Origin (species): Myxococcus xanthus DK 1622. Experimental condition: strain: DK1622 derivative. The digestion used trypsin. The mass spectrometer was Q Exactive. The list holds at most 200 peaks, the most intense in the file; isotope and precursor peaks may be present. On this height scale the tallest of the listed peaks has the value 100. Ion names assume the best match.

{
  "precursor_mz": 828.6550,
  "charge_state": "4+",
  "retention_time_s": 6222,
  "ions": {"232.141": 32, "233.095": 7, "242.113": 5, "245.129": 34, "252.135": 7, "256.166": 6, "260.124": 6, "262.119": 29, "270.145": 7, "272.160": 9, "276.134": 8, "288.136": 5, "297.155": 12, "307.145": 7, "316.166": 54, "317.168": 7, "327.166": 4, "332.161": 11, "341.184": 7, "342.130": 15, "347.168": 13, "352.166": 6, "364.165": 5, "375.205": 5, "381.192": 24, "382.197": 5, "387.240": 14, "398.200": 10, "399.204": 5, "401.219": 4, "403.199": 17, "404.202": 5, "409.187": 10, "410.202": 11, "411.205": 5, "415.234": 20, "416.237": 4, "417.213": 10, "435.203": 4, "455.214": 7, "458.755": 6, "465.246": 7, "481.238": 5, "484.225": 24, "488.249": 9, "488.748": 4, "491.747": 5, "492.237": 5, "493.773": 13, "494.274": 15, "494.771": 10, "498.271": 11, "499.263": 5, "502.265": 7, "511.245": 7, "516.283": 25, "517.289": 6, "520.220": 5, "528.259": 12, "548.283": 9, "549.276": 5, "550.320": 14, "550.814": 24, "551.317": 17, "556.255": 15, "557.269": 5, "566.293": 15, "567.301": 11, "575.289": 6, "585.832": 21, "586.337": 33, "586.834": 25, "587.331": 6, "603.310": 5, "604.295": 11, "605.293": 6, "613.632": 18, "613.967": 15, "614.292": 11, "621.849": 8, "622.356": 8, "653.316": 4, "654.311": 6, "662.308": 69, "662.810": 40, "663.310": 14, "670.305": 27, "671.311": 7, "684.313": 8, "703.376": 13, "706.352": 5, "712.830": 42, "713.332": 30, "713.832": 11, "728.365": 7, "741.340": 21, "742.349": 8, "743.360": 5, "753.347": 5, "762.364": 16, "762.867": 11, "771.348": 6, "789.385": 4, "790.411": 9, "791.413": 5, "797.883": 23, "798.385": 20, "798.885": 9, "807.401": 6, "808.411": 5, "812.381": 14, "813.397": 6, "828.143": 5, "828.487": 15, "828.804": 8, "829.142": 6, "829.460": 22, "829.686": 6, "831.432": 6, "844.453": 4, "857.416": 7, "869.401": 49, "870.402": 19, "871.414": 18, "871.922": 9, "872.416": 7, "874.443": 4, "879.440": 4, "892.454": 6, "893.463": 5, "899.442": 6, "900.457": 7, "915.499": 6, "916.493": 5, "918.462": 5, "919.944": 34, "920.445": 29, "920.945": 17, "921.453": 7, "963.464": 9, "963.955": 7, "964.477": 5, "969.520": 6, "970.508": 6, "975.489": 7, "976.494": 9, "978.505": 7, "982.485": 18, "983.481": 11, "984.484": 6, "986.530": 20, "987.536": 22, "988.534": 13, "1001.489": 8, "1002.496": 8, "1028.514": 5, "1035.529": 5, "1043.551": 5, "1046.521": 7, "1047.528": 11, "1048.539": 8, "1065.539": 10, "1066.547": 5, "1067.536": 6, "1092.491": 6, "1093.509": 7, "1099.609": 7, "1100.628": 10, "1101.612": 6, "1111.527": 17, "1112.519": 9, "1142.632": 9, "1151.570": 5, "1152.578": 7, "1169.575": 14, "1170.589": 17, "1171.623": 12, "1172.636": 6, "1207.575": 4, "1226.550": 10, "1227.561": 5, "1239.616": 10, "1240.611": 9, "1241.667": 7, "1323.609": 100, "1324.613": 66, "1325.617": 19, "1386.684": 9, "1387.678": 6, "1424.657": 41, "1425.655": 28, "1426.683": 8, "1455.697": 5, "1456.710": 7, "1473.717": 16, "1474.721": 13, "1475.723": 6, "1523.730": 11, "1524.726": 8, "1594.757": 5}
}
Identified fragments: 232.141 (y2) | 347.168 (y3) | 484.225 (y4) | 670.305 (y5) | 741.340 (y6) | 812.381 (y7) | 869.401 (y8) | 435.203 (y8^2) | 982.485 (y9) | 491.747 (y9^2) | 1111.527 (y10) | 1226.550 (y11) | 1323.609 (y12) | 662.308 (y12^2) | 1424.657 (y13) | 712.830 (y13^2) | 1523.730 (y14) | 762.364 (y14^2) | 1594.757 (y15) | 797.883 (y15^2) | 919.944 (y17^2) | 613.632 (y17^3) | 963.464 (y18^2) | 262.119 (b3) | 409.187 (b4) | 556.255 (b5) | 684.313 (b6) | 771.348 (b7) | 899.442 (b8) | 1067.536 (b10) | 1239.616 (b12) | 1386.684 (b13) | 1473.717 (b14) | 1093.509 (y10-H2O) | 1455.697 (b14-H2O) | 381.192 (a4) | 528.259 (a5) | 245.129 (int(PF)) | 252.135 (int(PAT-H2O)) | 270.145 (int(PAT)) | 272.160 (int(AVT)) | 276.134 (int(FQ)) | 316.166 (int(PFA)) | 332.161 (int(FSP)) | 341.184 (int(PATA)) | 342.130 (int(PDE)) | 352.166 (int(FGF)) | 415.234 (int(PFAV)) | 455.214 (int(PDEL)) | 488.249 (int(PATAF)) | 317.168 (int(PFA) 13C) | 382.197 (a4 13C) | 416.237 (int(PFAV) 13C) | 613.967 (y17^3 13C) | 662.810 (y12^2 13C) | 663.310 (y12^2 13C2) | 671.311 (y5 13C) | 713.332 (y13^2 13C) | 713.832 (y13^2 13C2) | 742.349 (y6 13C) | 762.867 (y14^2 13C) | 798.385 (y15^2 13C) | 798.885 (y15^2 13C2) | 870.402 (y8 13C) | 920.445 (y17^2 13C) | 920.945 (y17^2 13C2) | 921.453 (y17^2 13C3) | 983.481 (y9 13C) | 984.484 (y9 13C2) | 1227.561 (y11 13C) | 1324.613 (y12 13C) | 1325.617 (y12 13C2) | 1387.678 (b13 13C) | 1425.655 (y13 13C) | 1456.710 (b14-H2O 13C) | 1474.721 (b14 13C) | 1475.723 (b14 13C2) | 1524.726 (y14 13C)
Peptide call: GFGFFQSKPATAFSPFAVTPDELGAAWHDGR (confidence 99%)
Mods: none
Intensity explained: 57%
Backbone bonds with an ion: 24 of 30
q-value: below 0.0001
Protein: Fumarylacetoacetate hydrolase (MXAN_6349, Q1CYQ0)
Residues: 184-214
Species: Myxococcus xanthus
Stretches of unproven order: G1-G3, P9-A10, T11-A12, P15-F16, G30-R31
Likely interfering peptide: MTGLLTQVAALAAAPAPAQTPASATAS, 3+, precursor 827.77. Ions: 233.095 (b2) | 403.199 (b4) | 516.283 (b5) | 604.295 (y7) | 915.499 (b9) | 986.530 (b10) | 1001.489 (y11) | 1169.575 (y13) | 1240.611 (y14)